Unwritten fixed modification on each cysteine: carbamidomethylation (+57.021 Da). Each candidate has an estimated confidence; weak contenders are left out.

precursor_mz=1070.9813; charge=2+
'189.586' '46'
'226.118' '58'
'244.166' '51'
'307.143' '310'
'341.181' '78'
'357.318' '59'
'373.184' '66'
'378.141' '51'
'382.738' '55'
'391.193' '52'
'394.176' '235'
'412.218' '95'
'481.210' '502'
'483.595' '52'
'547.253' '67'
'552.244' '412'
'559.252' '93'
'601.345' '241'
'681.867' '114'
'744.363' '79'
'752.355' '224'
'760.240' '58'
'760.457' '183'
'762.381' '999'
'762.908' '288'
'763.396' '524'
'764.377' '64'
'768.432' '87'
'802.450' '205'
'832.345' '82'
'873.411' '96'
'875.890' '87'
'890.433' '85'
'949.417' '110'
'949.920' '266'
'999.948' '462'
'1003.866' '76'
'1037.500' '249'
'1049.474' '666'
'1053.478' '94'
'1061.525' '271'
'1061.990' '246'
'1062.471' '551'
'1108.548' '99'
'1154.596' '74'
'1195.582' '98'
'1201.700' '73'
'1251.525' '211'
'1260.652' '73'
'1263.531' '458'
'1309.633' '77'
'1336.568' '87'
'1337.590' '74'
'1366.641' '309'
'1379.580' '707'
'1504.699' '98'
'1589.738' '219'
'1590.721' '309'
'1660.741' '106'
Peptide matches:
1) (+43.01)-VTFCSHGNSAFQPIASSCK: 0.99
Mods: carbamylation on the N-terminus
Formula: C90H137N27O30S2
Theoretical neutral mass: 2139.9466 Da
Bond coverage: 16 of 18
Organism: Homo sapiens
Order taken from the database: P13-I14, C18-K19
What each peak is:
762.381 y7
1379.580 b12
1062.471 precursor-NH3^2
481.210 y4
999.948 y18^2
552.244 y5
307.143 y2
1366.641 y13
1590.721 y15
1037.500 y9
1061.990 precursor-H2O^2
394.176 y3
752.355 y14^2
1589.738 b14
1251.525 b11
949.417 y17^2
1660.741 b15
1108.548 y10
1195.582 y11
873.411 y8-NH3
875.890 y16^2
890.433 y8
832.345 b7
744.363 y7-H2O
1309.633 y12
373.184 b3-H2O
226.118 b2-H2O
391.193 b3

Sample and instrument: This one is from Homo sapiens. Recorded for this sample: strain: U2OS; treatment: hydroxyurea; time: 2 h; extract: His10-SUMO-2 conjugate purification (denaturing). Proteins were cut into peptides with trypsin. Fragmented using HCD.